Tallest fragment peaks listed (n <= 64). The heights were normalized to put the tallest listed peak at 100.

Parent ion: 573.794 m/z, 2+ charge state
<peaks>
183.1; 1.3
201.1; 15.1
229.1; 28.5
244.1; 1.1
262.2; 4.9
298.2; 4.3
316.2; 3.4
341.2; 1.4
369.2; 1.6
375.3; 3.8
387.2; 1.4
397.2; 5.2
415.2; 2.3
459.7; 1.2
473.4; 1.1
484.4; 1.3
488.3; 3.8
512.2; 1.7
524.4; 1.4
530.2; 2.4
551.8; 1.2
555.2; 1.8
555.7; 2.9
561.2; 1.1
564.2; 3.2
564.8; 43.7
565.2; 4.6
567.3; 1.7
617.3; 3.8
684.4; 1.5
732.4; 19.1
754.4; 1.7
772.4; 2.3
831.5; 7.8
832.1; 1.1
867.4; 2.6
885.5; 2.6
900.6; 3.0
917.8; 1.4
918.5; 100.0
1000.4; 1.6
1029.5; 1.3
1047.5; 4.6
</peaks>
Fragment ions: y2 +DK 262.2, y3 +I 375.3, y4 +L 488.3, y5 +E 617.3, y6 +D 732.4, y7 +V 831.5, y8 +S 918.5, y9 +E 1047.5, b2 +VE 229.1, b3 +S 316.2, b4 +V 415.2, b5 +D 530.2, b7 +EL 772.4, b8 +I 885.5, y8-H2O 900.6, b3-H2O 298.2, b4-H2O 397.2, b7-H2O 754.4, b8-H2O 867.4, a2 201.1, p-H2O 2+ 564.8
Hits:
1. VESVDELIDK (prob. 0.99)
Mods: none | Chemical formula: C49H83N11O20 | Bond coverage: 8 of 9 | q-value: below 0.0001 | Source protein: Electron transfer flavoprotein subunit beta (AB1Y20_001528, A0AB34K805) | Protein positions: 250-259 | Species: Prymnesium parvum | Order not fixed by the main ion series: D9-K10

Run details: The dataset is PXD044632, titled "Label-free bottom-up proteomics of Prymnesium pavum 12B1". Taxonomy: Prymnesium parvum. The sample: strain: 12B1; material: lyophilized cell pellet; extract: tryptic peptides (urea/SDS lysate). Proteins were digested with trypsin. Setup: Orbitrap Fusion, CID. MS2 resolution: low (0.5 m/z tolerance).